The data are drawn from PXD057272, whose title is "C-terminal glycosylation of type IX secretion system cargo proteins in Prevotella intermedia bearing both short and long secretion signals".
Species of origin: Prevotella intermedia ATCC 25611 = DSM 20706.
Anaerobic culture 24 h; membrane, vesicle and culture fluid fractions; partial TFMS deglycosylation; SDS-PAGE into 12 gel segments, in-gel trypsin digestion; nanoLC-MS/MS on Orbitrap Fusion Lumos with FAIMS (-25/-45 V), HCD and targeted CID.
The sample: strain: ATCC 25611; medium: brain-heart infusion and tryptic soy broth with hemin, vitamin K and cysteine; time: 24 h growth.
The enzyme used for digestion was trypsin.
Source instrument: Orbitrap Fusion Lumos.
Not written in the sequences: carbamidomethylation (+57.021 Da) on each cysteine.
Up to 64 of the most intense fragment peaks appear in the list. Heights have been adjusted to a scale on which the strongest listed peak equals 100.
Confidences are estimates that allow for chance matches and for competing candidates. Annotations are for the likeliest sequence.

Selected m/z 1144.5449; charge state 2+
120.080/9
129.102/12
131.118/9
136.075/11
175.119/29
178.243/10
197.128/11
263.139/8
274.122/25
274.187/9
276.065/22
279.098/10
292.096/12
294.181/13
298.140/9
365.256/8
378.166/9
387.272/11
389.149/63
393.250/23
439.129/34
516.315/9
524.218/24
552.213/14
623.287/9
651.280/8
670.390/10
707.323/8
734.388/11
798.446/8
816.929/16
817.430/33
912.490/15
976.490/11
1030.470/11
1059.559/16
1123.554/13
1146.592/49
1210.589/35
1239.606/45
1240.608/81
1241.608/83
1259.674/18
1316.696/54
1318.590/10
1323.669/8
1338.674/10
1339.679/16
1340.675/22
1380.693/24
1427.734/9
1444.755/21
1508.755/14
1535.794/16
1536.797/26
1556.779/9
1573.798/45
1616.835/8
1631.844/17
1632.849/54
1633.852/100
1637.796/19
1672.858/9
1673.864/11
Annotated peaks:
y1 +R 175.119
y2 +V 274.187
y3 +L 387.272
y4 +E 516.315
y6 +AM(+15.99) 734.388
y8 +NQ 976.490
y9 +F 1123.554
y10 +S 1210.589
y11 +L 1323.669
y12 +G 1380.693
y13 +Q 1508.755
y14 +E 1637.796
b2 +LC 274.122
b3 +D 389.149
b4 +Y 552.213
b5 +V 651.280
y6-CH4SO 670.390
y7-CH4SO 798.446
y8-CH4SO 912.490
y9-CH4SO 1059.559
y10-CH4SO 1146.592
y11-CH4SO 1259.674
y12-CH4SO 1316.696
y13-CH4SO 1444.755
y14-CH4SO 1573.798
y15-CH4SO 1672.858
a4 524.218
a5 623.287
int(DYV) 378.166
int(CDY) 439.129
imm(F) 120.080
imm(Y) 136.075
y15-CH4SO M+1 1673.864
Peptide call: LCDYVEQGLSFNQAM(+15.99)ELVR
Assignment confidence: fairly confident, 90%
Modified residues: oxidation on M15; Molecular formula: C98H154N26O33S2; Error: +6.1 ppm; Cleavages seen: 15 of 18; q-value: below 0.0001; Precursor neutral mass: 2287.075 Da; Stretches of unproven order: L1-C2, N12-Q13, A14-M15